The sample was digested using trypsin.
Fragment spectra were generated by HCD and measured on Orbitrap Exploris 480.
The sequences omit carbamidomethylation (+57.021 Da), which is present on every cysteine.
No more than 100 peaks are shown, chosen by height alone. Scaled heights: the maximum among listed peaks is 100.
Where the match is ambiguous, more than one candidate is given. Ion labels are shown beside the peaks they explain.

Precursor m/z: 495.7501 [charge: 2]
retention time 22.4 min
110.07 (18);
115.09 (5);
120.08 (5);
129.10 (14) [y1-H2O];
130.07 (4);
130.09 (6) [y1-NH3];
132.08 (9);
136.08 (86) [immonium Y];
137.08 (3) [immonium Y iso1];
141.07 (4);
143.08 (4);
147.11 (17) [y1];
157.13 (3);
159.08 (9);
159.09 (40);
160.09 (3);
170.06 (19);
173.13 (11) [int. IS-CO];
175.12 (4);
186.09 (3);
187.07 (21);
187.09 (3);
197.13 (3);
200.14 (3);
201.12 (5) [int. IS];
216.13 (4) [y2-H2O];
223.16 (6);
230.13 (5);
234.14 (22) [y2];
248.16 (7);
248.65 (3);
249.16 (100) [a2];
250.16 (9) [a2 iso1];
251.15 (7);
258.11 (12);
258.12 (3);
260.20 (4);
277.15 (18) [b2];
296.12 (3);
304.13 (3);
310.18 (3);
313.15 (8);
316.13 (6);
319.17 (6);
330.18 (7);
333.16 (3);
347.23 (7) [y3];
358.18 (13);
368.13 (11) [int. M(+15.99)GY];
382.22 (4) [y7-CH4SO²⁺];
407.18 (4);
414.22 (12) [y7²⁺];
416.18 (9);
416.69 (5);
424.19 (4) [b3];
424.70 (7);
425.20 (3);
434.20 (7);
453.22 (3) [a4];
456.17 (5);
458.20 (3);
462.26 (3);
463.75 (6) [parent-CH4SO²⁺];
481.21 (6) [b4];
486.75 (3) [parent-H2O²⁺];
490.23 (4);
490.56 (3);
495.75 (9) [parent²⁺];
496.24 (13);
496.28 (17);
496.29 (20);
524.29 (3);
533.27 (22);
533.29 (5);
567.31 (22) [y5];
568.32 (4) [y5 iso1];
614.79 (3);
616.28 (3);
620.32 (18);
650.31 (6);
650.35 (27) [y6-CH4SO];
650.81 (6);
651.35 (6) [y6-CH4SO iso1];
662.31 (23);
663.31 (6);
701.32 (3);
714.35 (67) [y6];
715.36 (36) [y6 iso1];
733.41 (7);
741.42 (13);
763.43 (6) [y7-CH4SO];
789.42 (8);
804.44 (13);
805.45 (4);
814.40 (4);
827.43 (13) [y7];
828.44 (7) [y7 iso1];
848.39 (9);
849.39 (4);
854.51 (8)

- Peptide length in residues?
  It contains 8 residues.

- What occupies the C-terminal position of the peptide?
  Lysine, i.e. K.

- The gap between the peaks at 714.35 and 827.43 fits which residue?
  A difference of 113.08 is observed; it matches leucine or isoleucine (L/I), residue mass 113.08.

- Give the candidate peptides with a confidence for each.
  YIM(+15.99)GYISK
Match probability: 0.99
Looks chimeric with: GEALSALDSK, charge 2, m/z 495.76; its peaks: b2 187.07, b3 258.11, y4 462.26, y5 533.29, y6 620.32, y7 733.41, y8 804.44